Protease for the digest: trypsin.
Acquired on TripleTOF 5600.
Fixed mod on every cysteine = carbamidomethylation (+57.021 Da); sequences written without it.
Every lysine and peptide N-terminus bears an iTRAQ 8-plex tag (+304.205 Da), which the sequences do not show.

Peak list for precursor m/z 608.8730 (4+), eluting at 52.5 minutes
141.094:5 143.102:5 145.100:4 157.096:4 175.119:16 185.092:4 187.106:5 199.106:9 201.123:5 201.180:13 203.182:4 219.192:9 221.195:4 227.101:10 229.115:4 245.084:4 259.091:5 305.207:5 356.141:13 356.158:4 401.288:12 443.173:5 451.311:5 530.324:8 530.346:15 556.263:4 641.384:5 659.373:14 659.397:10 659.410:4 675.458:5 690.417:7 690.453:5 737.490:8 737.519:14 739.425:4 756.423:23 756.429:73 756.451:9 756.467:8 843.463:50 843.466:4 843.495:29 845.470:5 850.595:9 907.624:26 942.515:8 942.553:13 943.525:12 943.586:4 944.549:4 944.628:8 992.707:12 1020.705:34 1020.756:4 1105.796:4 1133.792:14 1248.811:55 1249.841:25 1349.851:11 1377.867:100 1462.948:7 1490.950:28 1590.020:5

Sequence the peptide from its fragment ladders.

The neutral mass is 2431.463 Da for the 4+ precursor at m/z 608.8730.

The y ions, taken from the C-terminus, build up from water plus a proton (19.018):
y1 175.119: +156.101 = R
y3 401.288: +226.169 = maybe L/I + L/I
y4 530.324: +129.036 = E
y5 659.373: +129.049 = E
y6 756.423: +97.050 = P
y7 843.463: +87.040 = S
y8 942.515: +99.052 = V
Going from the last y ion to the whole peptide (MH+): 1489.96 = an unread stretch

b series, read from the N-terminus, starting from a proton (1.007):
b1 737.519: +736.512 = K(+304.21) with the terminal +304.21
b2 850.595: +113.076 = L/I
b3 907.624: +57.029 = G
b4 1020.705: +113.081 = L/I
b5 1133.792: +113.087 = L/I
b6 1248.811: +115.019 = D
b7 1377.867: +129.056 = E
b8 1490.950: +113.083 = L/I
b9 1590.020: +99.070 = V

What the steps support is KLGLLDELVSPEE[226.169]R; they leave the rest open. L is written for L/I.

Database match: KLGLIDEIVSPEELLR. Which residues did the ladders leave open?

Gap 226.169 -> LL (226.168)
The whole peptide comes to 2431.451 Da, against 2431.463 measured.

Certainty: 99%
Assigned peaks:
157.096 → internal-SP-CO
175.119 → y1
185.092 → internal-SP
187.106 → internal-VS
199.106 → internal-PE-CO
227.101 → internal-PE
259.091 → internal-EE
401.288 → y3
530.324 → y4
659.373 → y5
737.519 → b1
756.423 → y6
843.463 → y7
850.595 → b2
907.624 → b3
942.515 → y8
992.707 → a4
1020.705 → b4
1105.796 → a5
1133.792 → b5
1248.811 → b6
1377.867 → b7
1462.948 → a8
1490.950 → b8
1590.020 → b9